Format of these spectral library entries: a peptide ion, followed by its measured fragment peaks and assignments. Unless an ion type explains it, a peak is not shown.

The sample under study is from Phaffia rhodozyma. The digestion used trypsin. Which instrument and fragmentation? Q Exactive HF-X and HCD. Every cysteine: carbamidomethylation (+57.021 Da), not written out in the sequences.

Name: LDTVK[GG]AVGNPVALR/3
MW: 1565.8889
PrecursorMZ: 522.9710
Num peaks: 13
175.119 27 y1
201.123 31 a2
229.118 33 b2
278.184 47 y5 2+
359.240 42 y3
413.250 19 y8 2+
458.308 17 y4
555.361 100 y5
569.840 13 y10 2+
669.404 15 y6
726.425 42 y7
825.493 24 y8
896.530 25 y9
Reliability: confident, 99%